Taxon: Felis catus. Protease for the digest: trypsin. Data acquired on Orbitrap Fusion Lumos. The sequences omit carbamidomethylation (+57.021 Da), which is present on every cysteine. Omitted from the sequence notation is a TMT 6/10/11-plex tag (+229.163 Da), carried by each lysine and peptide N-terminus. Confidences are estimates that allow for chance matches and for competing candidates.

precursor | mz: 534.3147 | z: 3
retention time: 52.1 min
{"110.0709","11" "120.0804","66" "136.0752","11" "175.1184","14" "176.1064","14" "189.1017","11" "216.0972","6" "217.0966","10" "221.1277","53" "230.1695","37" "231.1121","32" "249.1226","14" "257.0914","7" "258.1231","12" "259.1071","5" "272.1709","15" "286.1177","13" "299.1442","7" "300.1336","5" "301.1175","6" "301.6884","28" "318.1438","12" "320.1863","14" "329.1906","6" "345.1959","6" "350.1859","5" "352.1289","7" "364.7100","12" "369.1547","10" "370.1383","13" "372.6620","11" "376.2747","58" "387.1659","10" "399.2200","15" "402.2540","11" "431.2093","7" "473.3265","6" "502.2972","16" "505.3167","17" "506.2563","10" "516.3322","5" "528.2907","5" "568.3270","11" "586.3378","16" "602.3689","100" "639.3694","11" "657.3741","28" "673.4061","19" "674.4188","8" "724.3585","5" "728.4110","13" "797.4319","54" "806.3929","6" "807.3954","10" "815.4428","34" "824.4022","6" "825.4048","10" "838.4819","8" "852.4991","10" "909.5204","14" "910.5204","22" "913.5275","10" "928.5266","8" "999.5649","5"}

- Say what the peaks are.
  230.1695,tag ion
301.6884,y3²⁺
376.2747,y1
402.2540,b2
505.3167,y2
568.3270,b4-H2O
586.3378,b4
602.3689,y3
639.3694,b5-H2O
657.3741,b5
673.4061,y4
728.4110,b6
797.4319,b7-H2O
815.4428,b7
910.5204,b8-H2O
928.5266,b8
999.5649,b9

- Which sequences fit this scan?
  TAPSAASLAPEK
Confidence: 99%

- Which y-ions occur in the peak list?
  y1, y2, y3 and y4.